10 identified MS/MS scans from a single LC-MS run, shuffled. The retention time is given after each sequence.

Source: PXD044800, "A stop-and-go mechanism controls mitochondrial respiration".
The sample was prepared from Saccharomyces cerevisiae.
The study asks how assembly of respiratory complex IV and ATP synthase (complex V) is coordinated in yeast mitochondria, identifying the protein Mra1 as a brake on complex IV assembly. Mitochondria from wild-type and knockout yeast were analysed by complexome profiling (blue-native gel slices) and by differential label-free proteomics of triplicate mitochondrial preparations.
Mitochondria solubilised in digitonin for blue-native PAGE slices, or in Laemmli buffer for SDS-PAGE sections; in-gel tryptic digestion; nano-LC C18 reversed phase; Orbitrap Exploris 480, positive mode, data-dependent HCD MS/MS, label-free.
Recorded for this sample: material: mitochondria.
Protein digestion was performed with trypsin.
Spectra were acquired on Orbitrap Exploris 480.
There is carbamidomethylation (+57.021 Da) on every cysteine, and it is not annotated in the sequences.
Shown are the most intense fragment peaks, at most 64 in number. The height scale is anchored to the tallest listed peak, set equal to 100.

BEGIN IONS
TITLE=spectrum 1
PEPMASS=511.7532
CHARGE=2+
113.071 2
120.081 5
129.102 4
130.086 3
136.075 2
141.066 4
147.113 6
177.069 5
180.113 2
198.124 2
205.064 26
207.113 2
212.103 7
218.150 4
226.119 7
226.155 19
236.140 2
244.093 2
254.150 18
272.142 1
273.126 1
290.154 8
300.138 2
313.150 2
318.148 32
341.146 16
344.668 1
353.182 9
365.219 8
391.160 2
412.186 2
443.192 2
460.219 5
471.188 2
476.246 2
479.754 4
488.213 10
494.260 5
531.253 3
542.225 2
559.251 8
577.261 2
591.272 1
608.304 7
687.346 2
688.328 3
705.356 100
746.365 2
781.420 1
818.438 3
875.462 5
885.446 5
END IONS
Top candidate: M[Oxidation]GIPNEFAK (confident)
Explained peaks: 705.36 y6 | 318.15 b3 | 205.06 b2 | 254.15 b3-CH4SO | 341.15 internal PNE | 488.21 internal PNEF | 353.18 y6++ | 559.25 internal PNEFA | 290.15 a3 | 365.22 y3 | 608.30 y5 | 212.10 internal PN | 147.11 y1 | 177.07 a2 | 120.08 imm F | 875.46 y8 | 494.26 y4 | 218.15 y2 | 479.75 precursor-CH4SO++ | 129.10 y1-H2O | 141.07 b2-CH4SO | 818.44 y7 | 688.33 y6-NH3 | 130.09 y1-NH3 | 300.14 b3-H2O | 391.16 internal NEF | 687.35 y6-H2O | 244.09 internal NE | 476.25 y4-H2O | 344.67 y6-NH3++ | 591.27 y5-NH3
Eluted at 70.0 min

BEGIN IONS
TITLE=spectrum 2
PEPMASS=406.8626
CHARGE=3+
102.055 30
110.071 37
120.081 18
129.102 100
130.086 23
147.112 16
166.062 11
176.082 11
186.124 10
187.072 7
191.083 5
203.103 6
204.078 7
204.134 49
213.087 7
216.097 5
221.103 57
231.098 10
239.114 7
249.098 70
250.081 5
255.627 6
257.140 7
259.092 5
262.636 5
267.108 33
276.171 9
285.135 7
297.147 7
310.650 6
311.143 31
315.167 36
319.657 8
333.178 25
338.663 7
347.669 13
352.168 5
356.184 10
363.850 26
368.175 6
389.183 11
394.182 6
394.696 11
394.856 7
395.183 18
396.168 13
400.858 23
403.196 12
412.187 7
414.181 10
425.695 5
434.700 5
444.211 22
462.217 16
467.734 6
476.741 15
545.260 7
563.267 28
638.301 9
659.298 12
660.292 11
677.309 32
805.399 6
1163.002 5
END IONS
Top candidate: EHFKNTEEGK (confident)
Explained peaks: 129.10 y1-H2O | 249.10 b2-H2O | 204.13 y2 | 110.07 imm H | 315.17 y3-H2O | 267.11 b2 | 677.31 y6 | 102.06 a1 | 563.27 y5 | 363.85 y9+++ | 333.18 y3 | 400.86 precursor-H2O+++ | 130.09 y1-NH3 | 444.21 y4-H2O | 120.08 imm F | 462.22 y4 | 147.11 y1 | 476.74 y8++ | 396.17 b3-H2O | 659.30 y6-H2O | 660.29 y6-NH3 | 394.70 y7-NH3++ | 414.18 b3 | 186.12 y2-H2O | 231.10 internal TE | 276.17 internal FK | 638.30 b5-H2O | 319.66 b5-H2O++ | 545.26 y9++ | 187.07 internal EG | 239.11 a2 | 213.09 internal TE-H2O | 257.14 internal HF-CO | 285.14 internal HF | 203.10 internal TE-CO | 805.40 y7 | 467.73 y8-H2O++ | 434.70 b7-H2O++ | 262.64 b4-H2O++ | 216.10 internal NT | 259.09 internal EE
Eluted at 16.9 min

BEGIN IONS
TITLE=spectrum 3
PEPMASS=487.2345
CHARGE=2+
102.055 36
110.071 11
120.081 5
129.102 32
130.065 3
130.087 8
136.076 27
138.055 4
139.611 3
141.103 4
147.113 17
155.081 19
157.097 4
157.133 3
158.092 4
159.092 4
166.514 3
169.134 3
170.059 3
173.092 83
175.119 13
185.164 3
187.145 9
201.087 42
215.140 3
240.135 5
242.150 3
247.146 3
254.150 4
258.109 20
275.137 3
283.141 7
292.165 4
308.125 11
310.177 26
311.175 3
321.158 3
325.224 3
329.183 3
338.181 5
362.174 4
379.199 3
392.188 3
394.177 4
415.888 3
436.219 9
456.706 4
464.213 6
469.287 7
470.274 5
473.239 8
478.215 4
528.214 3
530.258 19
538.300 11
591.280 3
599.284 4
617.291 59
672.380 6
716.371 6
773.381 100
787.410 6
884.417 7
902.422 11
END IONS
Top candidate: AEGVSGYYK (confident)
Explained peaks: 773.38 y7 | 173.09 a2 | 617.29 y5 | 201.09 b2 | 102.06 imm E | 129.10 y1-H2O | 136.08 imm Y | 310.18 y2 | 258.11 b3 | 530.26 y4 | 147.11 y1 | 902.42 y8 | 308.13 internal SGY | 473.24 y3 | 130.09 y1-NH3 | 884.42 y8-H2O | 716.37 y6 | 292.17 y2-H2O | 599.28 y5-H2O | 157.10 internal GV
Eluted at 53.0 min

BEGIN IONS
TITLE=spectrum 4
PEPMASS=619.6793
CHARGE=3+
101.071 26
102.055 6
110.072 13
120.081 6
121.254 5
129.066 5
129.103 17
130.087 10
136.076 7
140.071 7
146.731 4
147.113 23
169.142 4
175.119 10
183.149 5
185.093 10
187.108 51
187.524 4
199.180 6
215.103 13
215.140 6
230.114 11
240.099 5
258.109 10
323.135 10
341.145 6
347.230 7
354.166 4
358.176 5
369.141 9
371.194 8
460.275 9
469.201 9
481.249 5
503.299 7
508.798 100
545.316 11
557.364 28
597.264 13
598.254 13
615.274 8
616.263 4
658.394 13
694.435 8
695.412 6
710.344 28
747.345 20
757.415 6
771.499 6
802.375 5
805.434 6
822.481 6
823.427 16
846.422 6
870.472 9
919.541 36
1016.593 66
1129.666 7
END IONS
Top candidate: QTQQEILPPQHPLSIK (confident)
Explained peaks: 508.80 y9++ | 1016.59 y9 | 919.54 y8 | 710.34 b6-H2O | 557.36 y5 | 101.07 a1 | 147.11 y1 | 129.10 y1-H2O | 823.43 b7-H2O | 598.25 b5-NH3 | 597.26 b5-H2O | 110.07 imm H | 230.11 b2 | 258.11 internal QE | 130.09 y1-NH3 | 469.20 b4-NH3 | 460.28 y8++ | 615.27 b5 | 371.19 internal QEI | 694.44 y6 | 347.23 y3 | 1129.67 y10 | 822.48 y7 | 102.06 imm E | 341.15 b3-NH3 | 240.10 internal QE-H2O | 358.18 b3
Eluted at 86.9 min

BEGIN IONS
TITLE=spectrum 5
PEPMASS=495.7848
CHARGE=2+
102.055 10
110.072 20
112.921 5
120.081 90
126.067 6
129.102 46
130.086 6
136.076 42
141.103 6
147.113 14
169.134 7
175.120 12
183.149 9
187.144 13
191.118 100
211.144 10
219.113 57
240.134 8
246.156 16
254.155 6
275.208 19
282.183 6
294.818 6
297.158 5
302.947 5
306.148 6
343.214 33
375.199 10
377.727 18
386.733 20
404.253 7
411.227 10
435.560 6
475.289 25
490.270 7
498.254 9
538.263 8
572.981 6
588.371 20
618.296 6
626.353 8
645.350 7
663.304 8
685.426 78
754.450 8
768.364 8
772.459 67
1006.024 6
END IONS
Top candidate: AFSPLAEKK (confident)
Explained peaks: 191.12 a2 | 120.08 imm F | 685.43 y6 | 772.46 y7 | 219.11 b2 | 129.10 y1-H2O | 343.21 y6++ | 475.29 y4 | 588.37 y5 | 386.73 y7++ | 275.21 y2 | 377.73 y7-H2O++ | 147.11 y1 | 411.23 internal PLAE | 102.06 imm E | 211.14 internal PL | 183.15 internal PL-CO | 754.45 y7-H2O | 404.25 y3 | 306.15 b3 | 130.09 y1-NH3 | 282.18 internal PLA
Eluted at 52.6 min

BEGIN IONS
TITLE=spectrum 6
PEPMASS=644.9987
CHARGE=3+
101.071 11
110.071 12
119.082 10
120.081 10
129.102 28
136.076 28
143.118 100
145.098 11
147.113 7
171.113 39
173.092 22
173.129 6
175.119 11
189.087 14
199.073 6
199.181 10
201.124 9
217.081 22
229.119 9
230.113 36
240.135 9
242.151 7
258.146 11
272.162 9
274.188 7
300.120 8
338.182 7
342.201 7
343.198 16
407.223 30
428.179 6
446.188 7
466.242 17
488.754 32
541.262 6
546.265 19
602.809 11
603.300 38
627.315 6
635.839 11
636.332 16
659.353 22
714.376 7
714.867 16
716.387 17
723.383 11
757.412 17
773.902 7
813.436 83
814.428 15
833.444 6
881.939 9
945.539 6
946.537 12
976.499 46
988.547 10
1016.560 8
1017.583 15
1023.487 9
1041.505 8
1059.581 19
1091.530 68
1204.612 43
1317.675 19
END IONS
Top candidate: GLSETQLIDYPLHQYR (confident)
Explained peaks: 143.12 a2 | 813.44 y6 | 1091.53 y8 | 976.50 y7 | 1204.61 y9 | 171.11 b2 | 603.30 y4 | 230.11 internal TQ | 488.75 y7++ | 407.22 y6++ | 136.08 imm Y | 659.35 y10++ | 217.08 internal SE | 546.27 y8++ | 716.39 y5 | 466.24 y3 | 343.20 internal TQL | 714.87 y11-NH3++ | 189.09 internal SE-CO | 110.07 imm H | 723.38 y11++ | 175.12 y1 | 101.07 imm Q | 258.15 b3 | 602.81 y9++ | 201.12 internal LS | 229.12 internal ID | 240.14 b3-H2O | 881.94 y14++ | 242.15 internal QL | 714.38 y11-H2O++ | 342.20 internal LID | 338.18 y2 | 773.90 y12++ | 446.19 internal SETQ | 173.13 internal LS-CO | 199.07 internal SE-H2O
Eluted at 108.5 min

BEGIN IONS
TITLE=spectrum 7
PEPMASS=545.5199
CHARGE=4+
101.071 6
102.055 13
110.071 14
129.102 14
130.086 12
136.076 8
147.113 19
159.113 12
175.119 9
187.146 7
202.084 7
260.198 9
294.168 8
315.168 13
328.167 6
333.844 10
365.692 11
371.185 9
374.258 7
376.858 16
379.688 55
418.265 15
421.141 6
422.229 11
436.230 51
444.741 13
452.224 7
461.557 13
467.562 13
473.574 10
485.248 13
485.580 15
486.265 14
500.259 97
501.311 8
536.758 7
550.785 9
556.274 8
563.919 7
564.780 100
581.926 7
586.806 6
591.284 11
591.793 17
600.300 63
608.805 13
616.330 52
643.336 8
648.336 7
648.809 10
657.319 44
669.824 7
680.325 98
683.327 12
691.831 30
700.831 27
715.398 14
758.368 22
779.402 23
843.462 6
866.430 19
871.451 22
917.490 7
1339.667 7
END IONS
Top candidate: HRTPHEIQEANSVDM[Oxidation]SALK (confident)
Explained peaks: 564.78 b9++ | 680.33 y6 | 500.26 b8++ | 600.30 b10++ | 379.69 b6++ | 616.33 y6-CH4SO | 436.23 b7++ | 657.32 b11++ | 691.83 b12-H2O++ | 700.83 b12++ | 779.40 y7 | 871.45 b7 | 758.37 b6 | 866.43 y8 | 147.11 y1 | 591.79 b10-NH3++ | 376.86 b9+++ | 418.27 y4 | 715.40 y7-CH4SO | 129.10 y1-H2O | 110.07 imm H | 467.56 b12+++ | 102.06 imm E | 315.17 b5++ | 130.09 y1-NH3 | 591.28 b10-H2O++ | 648.81 b11-NH3++ | 333.84 b8+++ | 260.20 y2 | 556.27 b9-NH3++ | 294.17 b2 | 202.08 internal NS | 843.46 a7 | 101.07 imm Q | 421.14 internal DM[Oxidation]SA
Eluted at 58.0 min

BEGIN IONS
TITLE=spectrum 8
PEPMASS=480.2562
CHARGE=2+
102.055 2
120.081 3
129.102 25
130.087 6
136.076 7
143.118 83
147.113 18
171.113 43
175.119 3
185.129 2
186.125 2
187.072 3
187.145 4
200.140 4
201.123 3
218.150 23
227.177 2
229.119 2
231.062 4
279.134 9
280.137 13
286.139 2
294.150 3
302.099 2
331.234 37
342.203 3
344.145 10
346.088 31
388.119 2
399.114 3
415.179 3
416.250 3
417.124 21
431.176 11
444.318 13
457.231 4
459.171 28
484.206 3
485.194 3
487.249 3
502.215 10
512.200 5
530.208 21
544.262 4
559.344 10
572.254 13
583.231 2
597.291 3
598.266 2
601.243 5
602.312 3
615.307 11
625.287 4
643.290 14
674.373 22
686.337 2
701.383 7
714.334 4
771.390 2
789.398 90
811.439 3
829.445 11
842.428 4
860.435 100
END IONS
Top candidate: VADDDILAK (confident)
Explained peaks: 860.44 y8 | 789.40 y7 | 143.12 a2 | 171.11 b2 | 331.23 y3 | 346.09 internal DDD | 459.17 internal DDDI | 129.10 y1-H2O | 218.15 y2 | 674.37 y6 | 417.12 internal ADDD | 147.11 y1 | 444.32 y4 | 559.34 y5 | 344.15 internal DDI | 130.09 y1-NH3 | 231.06 internal DD | 200.14 y2-H2O | 457.23 internal DDIL | 842.43 y8-H2O | 187.07 internal AD | 342.20 internal DIL | 201.12 y2-NH3 | 302.10 internal ADD | 771.39 y7-H2O | 227.18 internal IL | 185.13 internal LA | 229.12 internal DI | 286.14 b3
Eluted at 61.8 min

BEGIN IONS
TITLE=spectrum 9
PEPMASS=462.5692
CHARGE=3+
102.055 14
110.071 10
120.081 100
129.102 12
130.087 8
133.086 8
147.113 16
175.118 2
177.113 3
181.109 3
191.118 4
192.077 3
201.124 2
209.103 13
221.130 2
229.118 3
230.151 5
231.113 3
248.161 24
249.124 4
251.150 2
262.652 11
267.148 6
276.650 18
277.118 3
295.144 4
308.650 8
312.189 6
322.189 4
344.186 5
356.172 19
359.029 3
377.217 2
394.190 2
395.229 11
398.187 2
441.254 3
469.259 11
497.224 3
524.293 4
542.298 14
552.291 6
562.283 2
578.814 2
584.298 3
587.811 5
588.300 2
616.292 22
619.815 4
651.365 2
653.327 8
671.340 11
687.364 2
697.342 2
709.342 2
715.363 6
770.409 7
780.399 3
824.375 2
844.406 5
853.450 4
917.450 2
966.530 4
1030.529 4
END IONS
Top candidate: FAHLM[Oxidation]VEFFTK (confident)
Explained peaks: 120.08 imm F | 248.16 y2 | 616.29 b5 | 356.17 b3 | 147.11 y1 | 542.30 y4 | 102.06 imm E | 209.10 internal AH | 129.10 y1-H2O | 469.26 b4 | 395.23 y3 | 671.34 y5 | 110.07 imm H | 653.33 y5-H2O | 308.65 b5++ | 130.09 y1-NH3 | 770.41 y6 | 715.36 b6 | 552.29 b5-CH4SO | 267.15 internal FF-CO | 844.41 b7 | 230.15 y2-H2O | 322.19 internal AHL | 1030.53 y8 | 524.29 y4-H2O | 966.53 y8-CH4SO | 249.12 internal FT | 619.82 y10++ | 295.14 internal FF | 853.45 y7-CH4SO | 191.12 a2 | 229.12 internal VE | 277.12 internal EF | 181.11 internal AH-CO | 780.40 b7-CH4SO | 584.30 y9++ | 231.11 internal FT-H2O | 588.30 a5 | 377.22 y3-H2O | 251.15 internal HL | 651.37 b6-CH4SO | 697.34 b6-H2O | 687.36 a6 | 201.12 internal VE-CO | 398.19 internal HLM[Oxidation] | 221.13 internal FT-CO | 917.45 y7
Eluted at 110.5 min

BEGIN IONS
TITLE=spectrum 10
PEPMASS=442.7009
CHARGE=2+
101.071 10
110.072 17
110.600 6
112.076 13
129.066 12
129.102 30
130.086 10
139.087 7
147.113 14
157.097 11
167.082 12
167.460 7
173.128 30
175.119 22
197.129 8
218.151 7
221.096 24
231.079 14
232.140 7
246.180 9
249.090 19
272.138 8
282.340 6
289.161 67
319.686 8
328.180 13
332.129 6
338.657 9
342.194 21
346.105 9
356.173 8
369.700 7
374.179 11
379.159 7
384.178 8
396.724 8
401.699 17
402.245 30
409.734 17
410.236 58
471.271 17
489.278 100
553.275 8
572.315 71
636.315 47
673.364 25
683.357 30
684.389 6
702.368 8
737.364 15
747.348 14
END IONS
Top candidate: M[Oxidation]TM[Oxidation]SLGGR (confident)
Explained peaks: 489.28 y5 | 572.32 y6-CH4SO | 289.16 y3 | 636.32 y6 | 402.25 y4 | 673.36 y7-CH4SO | 221.10 a2 | 175.12 y1 | 249.09 b2 | 471.27 y5-H2O | 737.36 y7 | 231.08 b2-H2O | 272.14 y3-NH3 | 232.14 y2 | 332.13 b3-CH4SO
Eluted at 26.5 min